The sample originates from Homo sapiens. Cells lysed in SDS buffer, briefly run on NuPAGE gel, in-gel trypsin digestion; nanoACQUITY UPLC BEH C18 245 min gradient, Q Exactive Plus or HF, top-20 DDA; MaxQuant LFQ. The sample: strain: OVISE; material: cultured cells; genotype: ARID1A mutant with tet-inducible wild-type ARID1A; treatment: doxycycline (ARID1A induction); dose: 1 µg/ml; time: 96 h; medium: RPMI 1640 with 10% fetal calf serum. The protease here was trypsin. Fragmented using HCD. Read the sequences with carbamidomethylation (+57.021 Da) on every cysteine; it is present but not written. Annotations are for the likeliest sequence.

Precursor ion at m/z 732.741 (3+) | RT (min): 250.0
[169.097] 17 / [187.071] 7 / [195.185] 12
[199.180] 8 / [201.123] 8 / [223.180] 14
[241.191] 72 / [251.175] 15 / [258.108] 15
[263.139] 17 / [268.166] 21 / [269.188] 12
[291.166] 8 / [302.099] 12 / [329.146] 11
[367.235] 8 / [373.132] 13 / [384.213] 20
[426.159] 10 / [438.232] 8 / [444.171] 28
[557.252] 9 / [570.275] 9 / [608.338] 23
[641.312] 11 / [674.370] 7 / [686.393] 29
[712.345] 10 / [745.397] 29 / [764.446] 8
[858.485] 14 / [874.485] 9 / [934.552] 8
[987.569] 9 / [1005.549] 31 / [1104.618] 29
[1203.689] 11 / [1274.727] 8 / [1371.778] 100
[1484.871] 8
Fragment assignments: y3 +GSK (291.166), y4 +F (438.232), y6 +GL (608.338), y7 +H (745.397), y8 +L (858.485), y9 +F (1005.549), y10 +V (1104.618), y11 +V (1203.689), y12 +A (1274.727), y13 +P (1371.778), y13(2+) (686.393), y14 +L (1484.871), b2 +[+42.0106]-LL (269.188), b3 +D (384.213), b5 +GE (570.275), b6 +A (641.312), b7 +A (712.345), b2-H2O (251.175), a2 (241.191), int PA (169.097), int GE (187.071), int GEA (258.108), int PAV (268.166), int DGE (302.099), int GEAA (329.146), int PAVV (367.235), int DGEA (373.132)
Interpretation: [+42.0106]-LLDGEAALPAVVFLHGLFGSK, 0.99
Share of listed intensity explained: 79%; Backbone bonds with an ion: 15 of 20; Protein: sn-1-specific diacylglycerol lipase ABHD11 (ABHD11, Q8NFV4); Measured neutral mass: 2195.201 Da